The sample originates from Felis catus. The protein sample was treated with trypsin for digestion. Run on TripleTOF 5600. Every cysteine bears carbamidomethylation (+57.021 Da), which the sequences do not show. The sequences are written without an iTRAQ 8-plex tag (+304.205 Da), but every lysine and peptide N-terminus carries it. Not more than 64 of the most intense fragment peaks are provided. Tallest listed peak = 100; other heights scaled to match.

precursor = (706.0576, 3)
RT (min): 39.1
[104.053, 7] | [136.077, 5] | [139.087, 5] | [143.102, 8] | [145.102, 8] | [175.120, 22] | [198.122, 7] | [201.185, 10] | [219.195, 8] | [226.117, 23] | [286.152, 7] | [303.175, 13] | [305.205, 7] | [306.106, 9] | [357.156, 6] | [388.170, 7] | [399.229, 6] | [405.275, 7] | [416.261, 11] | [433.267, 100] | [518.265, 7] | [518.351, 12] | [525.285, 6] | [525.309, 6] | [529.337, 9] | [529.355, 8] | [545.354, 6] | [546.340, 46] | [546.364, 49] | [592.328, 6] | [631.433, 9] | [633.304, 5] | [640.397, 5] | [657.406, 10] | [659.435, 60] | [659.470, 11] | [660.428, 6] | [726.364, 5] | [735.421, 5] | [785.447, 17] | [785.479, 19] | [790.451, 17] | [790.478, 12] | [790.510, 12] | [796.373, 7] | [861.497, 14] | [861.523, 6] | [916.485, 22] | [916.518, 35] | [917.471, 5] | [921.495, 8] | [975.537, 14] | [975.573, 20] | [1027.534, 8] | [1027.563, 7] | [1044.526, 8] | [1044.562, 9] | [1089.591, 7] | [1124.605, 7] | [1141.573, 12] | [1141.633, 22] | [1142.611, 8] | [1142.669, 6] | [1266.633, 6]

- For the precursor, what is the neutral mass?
  That works out to 2115.151 Da: (m/z − 1.00728) × 3.

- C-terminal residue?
  Arginine (R)

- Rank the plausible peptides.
  QLIMANPQMQQLIQR, 0.99

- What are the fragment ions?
  - M immonium, 104.053
- y1, 175.120
- int(PQ-CO), 198.122
- int(PQ), 226.117
- y2-NH3, 286.152
- y2, 303.175
- y3-NH3, 399.229
- a1, 405.275
- y3, 416.261
- b1, 433.267
- a2, 518.351
- y4, 529.337
- b2, 546.364
- a3, 631.433
- y5, 657.406
- b3, 659.435
- int(PQMQQL), 726.364
- b4, 790.478
- b5, 861.523
- y7, 916.518
- b6, 975.573
- y8-NH3, 1027.534
- y8, 1044.562
- y9-NH3, 1124.605
- y9, 1141.633

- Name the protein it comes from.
  Ubiquitin-like domain-containing protein (UBQLN2, A0ABI7W3R3), residues 395 to 409 (shared; other genes: 1).

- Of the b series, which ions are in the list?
  b1, b2, b3, b4, b5 and b6.

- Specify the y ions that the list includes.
  y1, y2, y3, y4, y5, y7, y8 and y9.

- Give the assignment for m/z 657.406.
  The signal at m/z 657.406 is annotated y5: the last 5 residues (QLIQR), charge 1+.